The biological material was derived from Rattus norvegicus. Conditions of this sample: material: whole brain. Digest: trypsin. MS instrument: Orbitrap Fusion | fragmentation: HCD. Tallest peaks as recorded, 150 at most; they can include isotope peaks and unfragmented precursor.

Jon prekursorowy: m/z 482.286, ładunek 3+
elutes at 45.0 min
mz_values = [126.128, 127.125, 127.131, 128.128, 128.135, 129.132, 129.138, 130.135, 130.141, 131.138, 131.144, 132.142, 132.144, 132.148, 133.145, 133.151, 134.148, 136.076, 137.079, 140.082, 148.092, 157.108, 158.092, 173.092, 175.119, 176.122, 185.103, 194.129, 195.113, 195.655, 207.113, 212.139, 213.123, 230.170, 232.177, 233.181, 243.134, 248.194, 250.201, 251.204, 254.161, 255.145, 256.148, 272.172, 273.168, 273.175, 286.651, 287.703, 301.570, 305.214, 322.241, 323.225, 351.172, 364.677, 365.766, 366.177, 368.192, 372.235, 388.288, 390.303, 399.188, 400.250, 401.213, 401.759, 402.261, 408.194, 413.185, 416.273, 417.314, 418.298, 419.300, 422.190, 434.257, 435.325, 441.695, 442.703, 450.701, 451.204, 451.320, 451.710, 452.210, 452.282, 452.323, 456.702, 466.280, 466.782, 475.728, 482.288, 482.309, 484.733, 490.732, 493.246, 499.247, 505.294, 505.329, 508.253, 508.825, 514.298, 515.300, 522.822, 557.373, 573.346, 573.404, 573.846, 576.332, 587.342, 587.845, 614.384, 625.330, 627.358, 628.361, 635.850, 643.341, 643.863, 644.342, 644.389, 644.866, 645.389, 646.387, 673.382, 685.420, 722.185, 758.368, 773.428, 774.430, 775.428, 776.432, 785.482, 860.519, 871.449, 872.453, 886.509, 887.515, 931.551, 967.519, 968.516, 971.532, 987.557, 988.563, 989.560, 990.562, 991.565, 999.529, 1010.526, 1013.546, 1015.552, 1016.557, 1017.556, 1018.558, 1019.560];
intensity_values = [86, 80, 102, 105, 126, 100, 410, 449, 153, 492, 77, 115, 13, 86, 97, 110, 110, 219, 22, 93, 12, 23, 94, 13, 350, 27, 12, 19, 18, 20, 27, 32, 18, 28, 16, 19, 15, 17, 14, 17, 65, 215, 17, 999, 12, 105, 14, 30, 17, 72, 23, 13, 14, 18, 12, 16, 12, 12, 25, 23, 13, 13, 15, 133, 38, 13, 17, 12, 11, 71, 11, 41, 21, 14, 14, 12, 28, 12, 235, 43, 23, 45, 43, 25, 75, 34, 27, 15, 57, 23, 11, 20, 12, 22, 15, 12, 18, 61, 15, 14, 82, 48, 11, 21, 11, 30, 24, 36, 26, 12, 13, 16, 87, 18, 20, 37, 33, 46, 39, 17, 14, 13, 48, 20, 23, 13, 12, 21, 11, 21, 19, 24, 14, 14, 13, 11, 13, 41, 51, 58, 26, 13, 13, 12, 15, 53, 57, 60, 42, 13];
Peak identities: y1 = 175.119; y2 = 272.172; y3 = 401.213; y4 = 514.298; y5 = 643.341; y6 = 758.368; y7 = 871.449; b1 = 418.298; b2^2 = 287.703; b4^2 = 401.759; b5 = 931.551; b5^2 = 466.280; b6^2 = 522.822; b7^2 = 587.342; y1-H2O = 157.108; y1-NH3 = 158.092; y2-H2O = 254.161; y2-NH3 = 255.145; y5-H2O = 625.330; y8-NH3 = 1010.526; b2-NH3 = 557.373; b4-NH3 = 785.482; b8-NH3^2 = 627.358; a1 = 390.303; prec^3 = 482.288; int. EL = 243.134; tag ion = 305.214; tag reporter = 126.128; tag reporter = 127.125; tag reporter = 127.131; tag reporter = 128.128; tag reporter = 128.135; tag reporter = 129.132; tag reporter = 129.138; tag reporter = 130.135; tag reporter = 130.141; tag reporter = 131.138; tag reporter = 131.144; tag reporter = 132.142; tag reporter = 132.144; tag reporter = 132.148; tag reporter = 133.145; tag reporter = 133.151; tag reporter = 134.148; y1 isotope = 176.122; y2-NH3 isotope = 256.148; y2 isotope = 273.175; b4^2 isotope = 402.261; b1 isotope = 419.300; b5^2 isotope = 466.782; y4 isotope = 515.300; b7^2 isotope = 587.845; y5 isotope = 644.342; y7 isotope = 872.453
Best match: [+304.2071]-IRIDELEPR
Match confidence: 0.99
Backbone bonds with an ion: 8 of 8
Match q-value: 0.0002
Protein: Glucosidase II alpha subunit (Ganab, D3ZAN3)
Residues: 101-109
Observed mass: 1443.836 Da